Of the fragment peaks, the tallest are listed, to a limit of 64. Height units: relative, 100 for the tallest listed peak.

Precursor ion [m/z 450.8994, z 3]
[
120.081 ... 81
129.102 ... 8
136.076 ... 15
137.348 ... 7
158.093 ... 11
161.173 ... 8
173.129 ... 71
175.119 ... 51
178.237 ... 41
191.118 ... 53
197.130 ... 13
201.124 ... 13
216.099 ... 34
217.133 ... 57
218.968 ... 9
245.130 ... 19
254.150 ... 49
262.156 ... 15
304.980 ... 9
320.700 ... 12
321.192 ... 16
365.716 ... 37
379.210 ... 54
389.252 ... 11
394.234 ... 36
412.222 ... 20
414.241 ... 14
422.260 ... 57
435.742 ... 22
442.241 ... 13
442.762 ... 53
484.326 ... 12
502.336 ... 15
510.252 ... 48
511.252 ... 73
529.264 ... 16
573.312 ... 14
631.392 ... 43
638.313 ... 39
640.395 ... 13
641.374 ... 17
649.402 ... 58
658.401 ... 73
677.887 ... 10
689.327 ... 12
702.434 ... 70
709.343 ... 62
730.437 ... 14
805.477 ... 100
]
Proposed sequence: ELTNALAQMGFR
Reliability: 99%
Close rivals: none
Mods: none
Molecular formula: C58H95N17O18S
Bonds covered: 6 of 11
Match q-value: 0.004
From protein: Peflin isoform X1 (LOC113504495, A0A7E5WR39)
Protein positions: 271-282
Order not shown by the fragments: E1-A5, G10-F11
Marked peaks:
120.081  imm F
511.252  b5-H2O
709.343  y6
379.210  y3
175.119  y1
510.252  y4
638.313  y5
529.264  b5
158.093  y1-NH3

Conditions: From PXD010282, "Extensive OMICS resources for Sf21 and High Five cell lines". Species listed for the study: Spodoptera frugiperda and Trichoplusia ni. The enzyme used for digestion was trypsin. Charge deconvolution was applied to those fragments whose charge was readable.